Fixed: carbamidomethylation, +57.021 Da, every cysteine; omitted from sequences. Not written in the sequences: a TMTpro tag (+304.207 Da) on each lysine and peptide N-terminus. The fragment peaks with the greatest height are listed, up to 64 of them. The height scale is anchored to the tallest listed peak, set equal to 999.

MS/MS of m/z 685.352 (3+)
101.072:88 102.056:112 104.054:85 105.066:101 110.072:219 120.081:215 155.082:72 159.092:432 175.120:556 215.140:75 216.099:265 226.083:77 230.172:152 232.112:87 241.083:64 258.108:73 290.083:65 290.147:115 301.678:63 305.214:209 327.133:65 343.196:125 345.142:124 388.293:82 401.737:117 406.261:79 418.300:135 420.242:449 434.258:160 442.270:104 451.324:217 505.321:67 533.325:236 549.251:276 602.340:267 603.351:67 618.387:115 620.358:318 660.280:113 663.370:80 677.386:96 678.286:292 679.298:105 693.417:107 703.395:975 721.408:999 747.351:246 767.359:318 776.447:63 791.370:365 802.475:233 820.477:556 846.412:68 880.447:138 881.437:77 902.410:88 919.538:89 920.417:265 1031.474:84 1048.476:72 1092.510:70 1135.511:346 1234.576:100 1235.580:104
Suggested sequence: DLSTVVSQELECVDR, 0.99
PTMs: only the fixed ones
Elemental formula: C79[13C]7H145N21[15N]2O32S
Monoisotopic mass: 2053.0322 Da
Share of listed intensity explained: 65%
Bond coverage: 13 of 14
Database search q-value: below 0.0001
Protein: Microtubule-actin cross-linking factor 1, isoforms 1/2/3/4 (Macf1, Q9QXZ0)
Protein's organism: Mus musculus
Measured neutral mass: 2053.034 Da
Fragment annotation: immonium Q at 101.072; immonium E at 102.056; y1 at 175.120; SQ internal at 216.099; QE internal at 258.108; EC internal at 290.083; y2 at 290.147; cleaved tag at 305.214; SQE-H2O internal at 327.133; SQE internal at 345.142; b1 at 420.242; b2 at 533.325; y4 at 549.251; b3-H2O at 602.340; b3 at 620.358; y5-H2O at 660.280; y5 at 678.286; a4 at 693.417; b4-H2O at 703.395; b4 at 721.408; y6 at 791.370; b5-H2O at 802.475; b5 at 820.477; y7-H2O at 902.410; b6 at 919.538; y7 at 920.417; y8 at 1048.476; y9 at 1135.511; y10 at 1234.576; y10 iso1 at 1235.580

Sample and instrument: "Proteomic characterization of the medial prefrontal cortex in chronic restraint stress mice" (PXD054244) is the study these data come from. The sample was taken from Mus musculus. Chronic restraint stress was used to model depression in mice, and proteins of the medial prefrontal cortex were compared between stressed and control mice by TMT-labelled quantitative proteomics. Differential proteins were analysed for functional enrichment, pointing to synaptic function, autophagy and Wnt2b/beta-catenin signalling. Sample conditions: material: medial prefrontal cortex. Digestion of the proteins employed trypsin. MS used: Orbitrap Fusion Lumos.